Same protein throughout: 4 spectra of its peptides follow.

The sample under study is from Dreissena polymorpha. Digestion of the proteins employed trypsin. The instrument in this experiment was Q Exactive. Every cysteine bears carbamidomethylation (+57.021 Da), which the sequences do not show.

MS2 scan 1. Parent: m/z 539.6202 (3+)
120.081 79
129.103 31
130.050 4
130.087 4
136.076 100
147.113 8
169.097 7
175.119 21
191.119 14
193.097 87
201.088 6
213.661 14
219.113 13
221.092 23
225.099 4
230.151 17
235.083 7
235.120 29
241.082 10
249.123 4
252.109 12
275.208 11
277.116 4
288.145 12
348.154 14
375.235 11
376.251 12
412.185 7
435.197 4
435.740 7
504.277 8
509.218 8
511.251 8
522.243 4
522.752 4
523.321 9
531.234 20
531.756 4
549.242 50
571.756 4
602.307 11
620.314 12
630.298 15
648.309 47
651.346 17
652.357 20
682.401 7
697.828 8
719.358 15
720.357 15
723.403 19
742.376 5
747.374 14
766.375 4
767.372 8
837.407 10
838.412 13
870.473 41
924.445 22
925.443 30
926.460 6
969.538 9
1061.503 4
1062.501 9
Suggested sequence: HPAENVVFAEFTKK
Probability correct: 0.99
Other contenders: none close
Peak annotations:
120.081 79 F immonium
129.103 31 y1-H2O
130.050 4 ?
130.087 4 y1-NH3
136.076 100 ?
147.113 8 y1
169.097 7 ?
175.119 21 ?
191.119 14 ?
193.097 87 ?
201.088 6 ?
213.661 14 ?
219.113 13 ?
221.092 23 ?
225.099 4 ?
230.151 17 ?
235.083 7 ?
235.120 29 b2
241.082 10 ?
249.123 4 ?
252.109 12 ?
275.208 11 y2
277.116 4 ?
288.145 12 b3-H2O
348.154 14 int FAE
375.235 11 ?
376.251 12 y3
412.185 7 int PAEN
435.197 4 b4
435.740 7 y7++
504.277 8 ?
509.218 8 ?
511.251 8 int PAENV
522.243 4 ?
522.752 4 ?
523.321 9 y4
531.234 20 b5-H2O
531.756 4 ?
549.242 50 b5
571.756 4 ?
602.307 11 ?
620.314 12 a6
630.298 15 b6-H2O
648.309 47 b6
651.346 17 ?
652.357 20 y5
682.401 7 ?
697.828 8 ?
719.358 15 ?
720.357 15 ?
723.403 19 y6
742.376 5 ?
747.374 14 b7
766.375 4 ?
767.372 8 ?
837.407 10 ?
838.412 13 ?
870.473 41 y7
924.445 22 ?
925.443 30 ?
926.460 6 ?
969.538 9 y8
1061.503 4 ?
1062.501 9 ?
Probably co-isolated: GYAFNHSADFETVR/3 at m/z 538.58, with y1 175.12, b2 221.09, y3 375.24, y4 504.28, y5 651.35, y6 766.38, y7 837.41, y8 924.45, y9 1061.50

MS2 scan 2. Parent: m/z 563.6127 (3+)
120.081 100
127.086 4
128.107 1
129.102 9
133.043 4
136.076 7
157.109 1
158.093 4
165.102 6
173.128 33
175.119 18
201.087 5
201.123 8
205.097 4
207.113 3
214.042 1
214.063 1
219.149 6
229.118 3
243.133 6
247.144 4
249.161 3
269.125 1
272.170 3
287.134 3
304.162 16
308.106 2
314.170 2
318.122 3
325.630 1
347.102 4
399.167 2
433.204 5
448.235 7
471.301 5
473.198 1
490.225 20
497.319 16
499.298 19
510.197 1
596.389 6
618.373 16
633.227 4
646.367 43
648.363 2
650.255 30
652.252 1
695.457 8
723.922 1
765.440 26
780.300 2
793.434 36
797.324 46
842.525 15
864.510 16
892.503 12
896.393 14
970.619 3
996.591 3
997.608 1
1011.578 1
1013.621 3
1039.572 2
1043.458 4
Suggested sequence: RALSAFFVFCGEER
Probability correct: 0.99
Other contenders: none close
Peak annotations:
120.081 100 F immonium
127.086 4 ?
128.107 1 ?
129.102 9 ?
133.043 4 C(cam) immonium
136.076 7 ?
157.109 1 y1-H2O
158.093 4 y1-NH3
165.102 6 ?
173.128 33 int LS-CO
175.119 18 y1
201.087 5 ?
201.123 8 int LS
205.097 4 ?
207.113 3 ?
214.042 1 ?
214.063 1 ?
219.149 6 int FV-CO
229.118 3 ?
243.133 6 ?
247.144 4 int FV
249.161 3 ?
269.125 1 ?
272.170 3 ?
287.134 3 y2-NH3
304.162 16 y2
308.106 2 int FC
314.170 2 ?
318.122 3 ?
325.630 1 y5++
347.102 4 int CGE
399.167 2 y6++
433.204 5 y3
448.235 7 ?
471.301 5 a5
473.198 1 y4-NH3
490.225 20 y4
497.319 16 ?
499.298 19 b5
510.197 1 ?
596.389 6 ?
618.373 16 a6
633.227 4 y5-NH3
646.367 43 b6
648.363 2 ?
650.255 30 y5
652.252 1 ?
695.457 8 ?
723.922 1 ?
765.440 26 a7
780.300 2 y6-NH3
793.434 36 b7
797.324 46 y6
842.525 15 ?
864.510 16 a8
892.503 12 b8
896.393 14 y7
970.619 3 ?
996.591 3 ?
997.608 1 ?
1011.578 1 a9
1013.621 3 ?
1039.572 2 b9
1043.458 4 y8

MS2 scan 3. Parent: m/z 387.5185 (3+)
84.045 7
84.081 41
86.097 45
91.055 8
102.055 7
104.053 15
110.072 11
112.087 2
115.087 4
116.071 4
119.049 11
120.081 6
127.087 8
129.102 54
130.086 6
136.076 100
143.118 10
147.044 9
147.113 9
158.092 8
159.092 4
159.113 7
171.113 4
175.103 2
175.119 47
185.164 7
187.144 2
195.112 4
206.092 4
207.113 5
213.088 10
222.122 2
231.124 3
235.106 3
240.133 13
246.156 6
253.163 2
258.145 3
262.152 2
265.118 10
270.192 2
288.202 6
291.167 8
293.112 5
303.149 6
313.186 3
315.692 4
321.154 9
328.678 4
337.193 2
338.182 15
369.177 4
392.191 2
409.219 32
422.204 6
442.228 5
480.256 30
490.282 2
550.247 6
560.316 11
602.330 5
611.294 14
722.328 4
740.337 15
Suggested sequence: YEKEMAAYR
Probability correct: 0.99
Other contenders: none close
Peak annotations:
84.045 7 E-H2O immonium
84.081 41 K-NH3 immonium
86.097 45 ?
91.055 8 ?
102.055 7 E immonium
104.053 15 M immonium
110.072 11 ?
112.087 2 R-NH3 immonium
115.087 4 ?
116.071 4 ?
119.049 11 ?
120.081 6 ?
127.087 8 ?
129.102 54 ?
130.086 6 ?
136.076 100 Y immonium
143.118 10 ?
147.044 9 ?
147.113 9 ?
158.092 8 y1-NH3
159.092 4 ?
159.113 7 ?
171.113 4 ?
175.103 2 ?
175.119 47 y1
185.164 7 ?
187.144 2 ?
195.112 4 ?
206.092 4 ?
207.113 5 int AY-CO
213.088 10 ?
222.122 2 ?
231.124 3 ?
235.106 3 int AY
240.133 13 int EK-H2O
246.156 6 ?
253.163 2 ?
258.145 3 int EK
262.152 2 ?
265.118 10 a2
270.192 2 ?
288.202 6 ?
291.167 8 ?
293.112 5 b2
303.149 6 ?
313.186 3 ?
315.692 4 ?
321.154 9 y2-NH3
328.678 4 ?
337.193 2 ?
338.182 15 y2
369.177 4 ?
392.191 2 y3-NH3
409.219 32 y3
422.204 6 ?
442.228 5 ?
480.256 30 y4
490.282 2 ?
550.247 6 b4
560.316 11 ?
602.330 5 ?
611.294 14 y5
722.328 4 y6-H2O
740.337 15 y6

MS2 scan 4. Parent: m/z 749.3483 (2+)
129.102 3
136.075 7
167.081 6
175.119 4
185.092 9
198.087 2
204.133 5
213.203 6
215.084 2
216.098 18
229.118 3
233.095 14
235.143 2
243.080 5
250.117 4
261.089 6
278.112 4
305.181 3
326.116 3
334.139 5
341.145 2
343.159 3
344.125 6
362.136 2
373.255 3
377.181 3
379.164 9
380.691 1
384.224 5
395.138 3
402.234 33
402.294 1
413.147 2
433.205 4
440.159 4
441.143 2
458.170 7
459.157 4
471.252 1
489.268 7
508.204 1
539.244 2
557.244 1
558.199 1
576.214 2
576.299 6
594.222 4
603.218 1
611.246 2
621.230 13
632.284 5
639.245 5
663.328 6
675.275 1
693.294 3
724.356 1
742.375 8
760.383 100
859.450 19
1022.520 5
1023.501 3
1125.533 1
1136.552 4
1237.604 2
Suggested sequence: EMTNYVPSSSPTGK
Probability correct: 0.99
Other contenders: none close
Peak annotations:
129.102 3 y1-H2O
136.075 7 Y immonium
167.081 6 int PS-H2O
175.119 4 ?
185.092 9 int PS
198.087 2 int TN-H2O
204.133 5 y2
213.203 6 ?
215.084 2 ?
216.098 18 int TN
229.118 3 ?
233.095 14 a2
235.143 2 ?
243.080 5 b2-H2O
250.117 4 int NY-CO
261.089 6 b2
278.112 4 int NY
305.181 3 y3
326.116 3 ?
334.139 5 a3
341.145 2 ?
343.159 3 int SPTG
344.125 6 b3-H2O
362.136 2 b3
373.255 3 ?
377.181 3 int NYV
379.164 9 int TNY
380.691 1 y8++
384.224 5 y4-H2O
395.138 3 ?
402.234 33 y4
402.294 1 ?
413.147 2 ?
433.205 4 ?
440.159 4 ?
441.143 2 ?
458.170 7 b4-H2O
459.157 4 b4-NH3
471.252 1 y5-H2O
489.268 7 y5
508.204 1 ?
539.244 2 ?
557.244 1 ?
558.199 1 ?
576.214 2 ?
576.299 6 y6
594.222 4 ?
603.218 1 ?
611.246 2 a5
621.230 13 b5-H2O
632.284 5 ?
639.245 5 b5
663.328 6 y7
675.275 1 ?
693.294 3 ?
724.356 1 ?
742.375 8 y8-H2O
760.383 100 y8
859.450 19 y9
1022.520 5 y10
1023.501 3 ?
1125.533 1 ?
1136.552 4 y11
1237.604 2 y12

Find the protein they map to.
HMG box domain-containing protein (DPMN_112028, A0A9D4QPJ6).

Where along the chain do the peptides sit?
HPAENVVFAEFTKK (30-43), EMTNYVPSSSPTGK (73-86), RALSAFFVFCGEER (99-112), YEKEMAAYR (155-163).

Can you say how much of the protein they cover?
The coverage comes to 51 of 205 residues, or 25%.